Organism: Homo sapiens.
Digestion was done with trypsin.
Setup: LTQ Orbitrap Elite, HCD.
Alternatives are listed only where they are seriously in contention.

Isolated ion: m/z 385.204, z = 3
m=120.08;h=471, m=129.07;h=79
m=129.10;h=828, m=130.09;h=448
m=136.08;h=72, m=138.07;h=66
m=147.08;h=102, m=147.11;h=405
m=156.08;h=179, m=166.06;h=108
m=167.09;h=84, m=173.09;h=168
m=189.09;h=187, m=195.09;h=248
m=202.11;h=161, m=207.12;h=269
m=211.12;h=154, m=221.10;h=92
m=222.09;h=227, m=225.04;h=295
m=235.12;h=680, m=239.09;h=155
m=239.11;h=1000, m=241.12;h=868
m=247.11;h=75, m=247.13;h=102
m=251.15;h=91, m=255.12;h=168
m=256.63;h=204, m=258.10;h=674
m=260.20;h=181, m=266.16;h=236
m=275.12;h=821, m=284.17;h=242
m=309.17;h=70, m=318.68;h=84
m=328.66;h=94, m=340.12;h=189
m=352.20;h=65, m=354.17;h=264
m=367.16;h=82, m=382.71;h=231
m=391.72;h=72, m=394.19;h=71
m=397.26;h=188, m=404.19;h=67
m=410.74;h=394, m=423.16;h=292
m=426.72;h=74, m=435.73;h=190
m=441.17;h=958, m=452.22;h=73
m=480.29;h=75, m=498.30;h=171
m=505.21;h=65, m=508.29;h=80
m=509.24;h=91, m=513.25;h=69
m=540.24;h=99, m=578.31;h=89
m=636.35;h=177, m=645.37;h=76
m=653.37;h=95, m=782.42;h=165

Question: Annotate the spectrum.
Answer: y1 at 147.11; y2 at 284.17; y4 at 498.30; y5 at 645.37; y6 at 782.42; y6^2 at 391.72; b2 at 275.12; b2^2 at 138.07; b4 at 509.24; b4^2 at 255.12; b5^2 at 328.66; b7^2 at 435.73; y1-H2O at 129.10; y1-NH3 at 130.09; y2-H2O at 266.16; y4-H2O at 480.29; y6-H2O^2 at 382.71; b3-H2O at 354.17; b7-H2O^2 at 426.72; a2 at 247.13; LTH internal at 352.20; imm F at 120.08

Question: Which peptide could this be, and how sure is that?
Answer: HHPHFLTHK (98%)

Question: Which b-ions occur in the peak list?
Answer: b2, b4, b5 and b7.

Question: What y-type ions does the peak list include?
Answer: y1, y2, y4, y5 and y6.

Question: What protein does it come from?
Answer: Unconventional myosin-Ic (MYO1C, O00159), residues 519 to 527.

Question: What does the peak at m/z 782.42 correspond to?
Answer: Assignment for m/z 782.42: y6, i.e. the last 6 residues (HFLTHK), charge 1+.